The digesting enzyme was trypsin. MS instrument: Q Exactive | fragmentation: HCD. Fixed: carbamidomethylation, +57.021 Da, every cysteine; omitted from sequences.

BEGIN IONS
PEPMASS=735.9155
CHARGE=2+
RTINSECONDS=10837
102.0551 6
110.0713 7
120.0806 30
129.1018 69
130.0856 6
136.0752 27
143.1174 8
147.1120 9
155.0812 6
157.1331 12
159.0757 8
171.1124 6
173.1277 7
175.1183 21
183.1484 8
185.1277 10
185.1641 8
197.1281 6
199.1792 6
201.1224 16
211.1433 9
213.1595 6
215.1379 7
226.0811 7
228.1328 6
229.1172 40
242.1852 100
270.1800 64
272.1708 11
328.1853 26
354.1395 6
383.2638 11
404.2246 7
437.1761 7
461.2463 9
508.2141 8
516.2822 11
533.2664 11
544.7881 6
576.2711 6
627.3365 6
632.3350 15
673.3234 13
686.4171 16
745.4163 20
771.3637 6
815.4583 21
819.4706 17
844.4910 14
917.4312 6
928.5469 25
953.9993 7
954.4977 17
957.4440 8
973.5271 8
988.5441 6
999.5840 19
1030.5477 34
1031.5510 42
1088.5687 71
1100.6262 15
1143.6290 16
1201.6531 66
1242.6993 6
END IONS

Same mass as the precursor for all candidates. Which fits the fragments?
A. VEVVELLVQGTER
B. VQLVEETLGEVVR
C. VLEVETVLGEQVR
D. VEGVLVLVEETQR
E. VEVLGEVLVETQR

The answer is E. Compare the matched b and y ions: 5 for A, 4 for B, 3 for C, 6 for D and 13 for E.

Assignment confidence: 0.90
Fragment assignments:
- 175.1183: y1
- 404.2246: y3
- 533.2664: y4
- 632.3350: y5
- 745.4163: y6
- 844.4910: y7
- 973.5271: y8
- 1030.5477: y9
- 1143.6290: y10
- 1242.6993: y11
- 229.1172: b2
- 328.1853: b3
- 627.3365: b6
- 201.1224: a2
- 270.1800: int. VLG
- 102.0551: imm. E
- 1031.5510: y9 isotope
Apparently also in the isolation window: ENQTALEALDIVR, charge 2, m/z 736.39; its peaks: y6 686.4171, y7 815.4583, y8 928.5469, y9 999.5840, y10 1100.6262